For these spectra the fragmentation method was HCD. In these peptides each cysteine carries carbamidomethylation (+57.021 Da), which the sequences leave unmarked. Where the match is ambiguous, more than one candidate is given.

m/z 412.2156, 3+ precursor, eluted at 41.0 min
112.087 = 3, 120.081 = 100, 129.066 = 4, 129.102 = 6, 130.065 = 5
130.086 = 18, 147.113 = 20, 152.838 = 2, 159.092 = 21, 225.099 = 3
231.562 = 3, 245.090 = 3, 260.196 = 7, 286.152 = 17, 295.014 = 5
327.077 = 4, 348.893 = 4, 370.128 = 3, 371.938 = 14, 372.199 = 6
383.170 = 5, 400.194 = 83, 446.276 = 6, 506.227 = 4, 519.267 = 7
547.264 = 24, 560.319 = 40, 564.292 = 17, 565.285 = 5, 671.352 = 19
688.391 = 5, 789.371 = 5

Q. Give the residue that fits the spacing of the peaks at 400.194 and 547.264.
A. That is a gap of 147.070, so it matches phenylalanine (F) (residue mass 147.068).

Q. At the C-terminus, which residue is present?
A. K = lysine.

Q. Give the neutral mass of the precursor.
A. Result 1233.625 Da; calc: (m/z − 1.00728) × 3.

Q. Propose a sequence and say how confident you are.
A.
1. RENFQNWLK: confident

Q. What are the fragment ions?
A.
147.113	y1
260.196	y2
446.276	y3
560.319	y4
286.152	b2
400.194	b3
547.264	b4
789.371	b6
129.102	y1-H2O
130.086	y1-NH3
671.352	y5-NH3
383.170	b3-NH3
372.199	a3
519.267	a4
112.087	Imm-R-NH3
120.081	Imm-F
159.092	Imm-W